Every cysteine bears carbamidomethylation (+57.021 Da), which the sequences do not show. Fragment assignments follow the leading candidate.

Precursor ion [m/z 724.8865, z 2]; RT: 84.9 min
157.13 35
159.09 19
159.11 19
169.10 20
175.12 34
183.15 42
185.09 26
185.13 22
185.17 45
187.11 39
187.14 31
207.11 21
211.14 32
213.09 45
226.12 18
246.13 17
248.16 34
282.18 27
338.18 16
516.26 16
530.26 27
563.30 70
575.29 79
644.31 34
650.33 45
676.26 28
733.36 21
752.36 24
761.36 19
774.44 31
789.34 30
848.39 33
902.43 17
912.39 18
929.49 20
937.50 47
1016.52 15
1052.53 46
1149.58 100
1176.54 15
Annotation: y2 +TK = 248.16, y7 = 774.44, y8 +Y = 937.50, y9 +D = 1052.53, y10 +P = 1149.58, y10++ = 575.29, b2 +VS = 187.11, b2-H2O = 169.10, b3-H2O = 282.18, a2 = 159.11, internal PDYGNE = 676.26
Best candidate: VSLPDYGNEIITK
Match probability: 0.99
Modified residues: none | Monoisotopic mass: 1447.7559 Da | Bond coverage: 6 of 12 | Observed mass: 1447.758 Da | Order taken from the database: V1-S2, G7-I11, T12-K13

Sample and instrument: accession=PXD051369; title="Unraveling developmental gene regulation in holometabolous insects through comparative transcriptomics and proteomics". Sample organism: Bombyx mori. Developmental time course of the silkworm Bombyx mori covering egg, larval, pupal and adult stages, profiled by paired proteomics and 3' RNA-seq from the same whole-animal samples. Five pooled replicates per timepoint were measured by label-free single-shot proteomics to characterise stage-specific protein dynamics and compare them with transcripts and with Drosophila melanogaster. Conditions of this sample: material: whole animal; time: egg, freshly laid (white); stage: egg. Peptides were generated by digestion with trypsin. Fragmentation by HCD; spectra measured on Orbitrap Exploris 480.